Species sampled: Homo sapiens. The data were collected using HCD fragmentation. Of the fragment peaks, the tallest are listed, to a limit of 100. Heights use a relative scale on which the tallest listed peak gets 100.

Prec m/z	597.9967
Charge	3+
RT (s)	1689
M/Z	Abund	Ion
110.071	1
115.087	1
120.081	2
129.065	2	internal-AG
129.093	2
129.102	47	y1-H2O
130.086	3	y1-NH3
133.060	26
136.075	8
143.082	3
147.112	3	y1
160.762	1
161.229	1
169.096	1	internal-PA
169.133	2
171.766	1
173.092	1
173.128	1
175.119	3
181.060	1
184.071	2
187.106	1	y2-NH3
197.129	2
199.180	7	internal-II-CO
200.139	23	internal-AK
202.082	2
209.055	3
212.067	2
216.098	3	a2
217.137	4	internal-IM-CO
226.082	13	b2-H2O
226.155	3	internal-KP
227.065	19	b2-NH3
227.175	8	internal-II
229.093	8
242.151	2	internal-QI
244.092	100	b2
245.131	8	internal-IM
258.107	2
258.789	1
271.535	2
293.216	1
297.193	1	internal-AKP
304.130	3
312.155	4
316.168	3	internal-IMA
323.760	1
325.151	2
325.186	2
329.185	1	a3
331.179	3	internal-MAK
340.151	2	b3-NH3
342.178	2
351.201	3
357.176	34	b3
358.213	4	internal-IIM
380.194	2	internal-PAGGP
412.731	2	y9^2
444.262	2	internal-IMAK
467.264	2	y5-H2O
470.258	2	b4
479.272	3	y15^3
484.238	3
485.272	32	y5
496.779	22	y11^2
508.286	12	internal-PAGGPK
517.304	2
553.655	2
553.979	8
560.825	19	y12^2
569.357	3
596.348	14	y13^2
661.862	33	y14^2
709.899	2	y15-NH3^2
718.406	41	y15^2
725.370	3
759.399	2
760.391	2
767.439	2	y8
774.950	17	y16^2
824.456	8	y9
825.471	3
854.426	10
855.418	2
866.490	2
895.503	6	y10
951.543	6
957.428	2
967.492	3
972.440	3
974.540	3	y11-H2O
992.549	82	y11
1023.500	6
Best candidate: DQIIMAKPAGGPKPPSGK (99%)
Calculated monoisotopic mass: 1790.9713 Da
Cleavages seen: 11 of 17
Observed mass: 1790.968 Da